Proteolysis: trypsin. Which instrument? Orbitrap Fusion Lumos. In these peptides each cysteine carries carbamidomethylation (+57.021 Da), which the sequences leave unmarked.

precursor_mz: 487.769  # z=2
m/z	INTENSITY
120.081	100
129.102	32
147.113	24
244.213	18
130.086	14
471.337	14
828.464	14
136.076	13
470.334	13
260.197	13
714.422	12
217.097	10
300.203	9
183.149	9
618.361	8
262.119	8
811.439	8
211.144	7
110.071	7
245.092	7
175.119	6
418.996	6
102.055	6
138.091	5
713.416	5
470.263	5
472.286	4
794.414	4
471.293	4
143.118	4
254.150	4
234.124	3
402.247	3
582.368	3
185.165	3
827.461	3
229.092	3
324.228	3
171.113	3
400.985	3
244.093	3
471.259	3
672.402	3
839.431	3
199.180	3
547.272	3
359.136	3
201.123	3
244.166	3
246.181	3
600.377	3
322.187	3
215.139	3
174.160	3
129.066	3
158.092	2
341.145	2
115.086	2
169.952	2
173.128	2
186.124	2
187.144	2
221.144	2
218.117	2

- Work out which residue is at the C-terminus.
  Lysine, written K.

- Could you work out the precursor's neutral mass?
  Evaluating 2 × (m/z − 1.00728) gives 973.523 Da.

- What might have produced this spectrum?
  FNNEPILK (confident)

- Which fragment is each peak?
  y1 147.11, y2 260.20, y4 470.33, y6 713.42, y7 827.46, b2 262.12, y1-H2O 129.10, y1-NH3 130.09, b2-NH3 245.09, b3-NH3 359.14, a2 234.12, int(PI-CO) 183.15, int(PI) 211.14, int(NN) 229.09, int(NE) 244.09, int(PIL) 324.23, int(NEP) 341.15, Imm-E 102.06, Imm-F 120.08

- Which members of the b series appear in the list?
  b2.

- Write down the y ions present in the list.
  y1, y2, y4, y6 and y7.

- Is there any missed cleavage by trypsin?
  It has none.

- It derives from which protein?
  Uncharacterized protein (EHI_021510, C4M063), residues 236 to 243; it is shared, with other genes numbering 1.